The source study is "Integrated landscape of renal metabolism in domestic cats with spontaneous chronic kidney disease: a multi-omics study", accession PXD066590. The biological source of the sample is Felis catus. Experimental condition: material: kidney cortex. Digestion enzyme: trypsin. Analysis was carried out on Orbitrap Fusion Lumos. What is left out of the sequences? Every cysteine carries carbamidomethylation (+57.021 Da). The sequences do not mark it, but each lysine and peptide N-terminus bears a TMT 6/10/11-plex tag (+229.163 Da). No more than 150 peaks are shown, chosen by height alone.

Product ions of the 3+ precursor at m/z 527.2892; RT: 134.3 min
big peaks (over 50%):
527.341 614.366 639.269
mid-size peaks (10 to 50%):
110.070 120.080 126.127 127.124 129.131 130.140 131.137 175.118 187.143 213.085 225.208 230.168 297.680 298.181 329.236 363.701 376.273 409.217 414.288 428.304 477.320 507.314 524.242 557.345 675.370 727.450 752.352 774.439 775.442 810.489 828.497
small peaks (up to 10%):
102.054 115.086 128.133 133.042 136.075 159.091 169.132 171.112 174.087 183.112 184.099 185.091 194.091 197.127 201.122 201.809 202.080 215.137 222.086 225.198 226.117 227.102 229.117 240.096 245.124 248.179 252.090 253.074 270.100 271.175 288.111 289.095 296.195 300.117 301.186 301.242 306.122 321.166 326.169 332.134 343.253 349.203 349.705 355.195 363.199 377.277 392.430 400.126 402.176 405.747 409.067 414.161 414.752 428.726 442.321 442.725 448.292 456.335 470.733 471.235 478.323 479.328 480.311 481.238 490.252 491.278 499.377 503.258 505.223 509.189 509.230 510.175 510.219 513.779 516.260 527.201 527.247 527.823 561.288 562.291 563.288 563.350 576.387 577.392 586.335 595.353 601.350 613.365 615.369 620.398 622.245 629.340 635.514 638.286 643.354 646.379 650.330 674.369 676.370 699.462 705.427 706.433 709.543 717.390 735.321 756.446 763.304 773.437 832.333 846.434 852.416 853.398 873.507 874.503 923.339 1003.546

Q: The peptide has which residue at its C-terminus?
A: It is arginine (R).

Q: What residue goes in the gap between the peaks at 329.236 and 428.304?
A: Taking the difference yields 99.068, in agreement with valine (V), residue mass 99.068.

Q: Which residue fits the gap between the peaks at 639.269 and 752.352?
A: The observed gap, 113.083, agrees with the residue mass of leucine or isoleucine (L/I), 113.084.

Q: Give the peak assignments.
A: [(102.054, "immonium E"), (120.080, "immonium F"), (126.127, "tag reporter"), (127.124, "tag reporter"), (128.133, "tag reporter"), (129.131, "tag reporter"), (130.140, "tag reporter"), (131.137, "tag reporter"), (175.118, "y_1"), (230.168, "intact tag"), (245.124, "y_2-NH3"), (301.242, "a_1"), (329.236, "b_1"), (409.217, "y_3"), (428.304, "b_2"), (524.242, "y_4"), (557.345, "b_3"), (614.366, "b_4"), (615.369, "b_4 iso1"), (622.245, "y_5-NH3"), (639.269, "y_5"), (727.450, "b_5"), (735.321, "y_6-NH3"), (752.352, "y_6"), (810.489, "b_6-H2O"), (828.497, "b_6"), (853.398, "y_7")]

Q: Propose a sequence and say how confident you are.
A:
1. VVEGLTIN[Deamidated]DFSR - very high

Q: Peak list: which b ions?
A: b1, b2, b3, b4, b5 and b6.

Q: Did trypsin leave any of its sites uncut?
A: Missed sites: 0.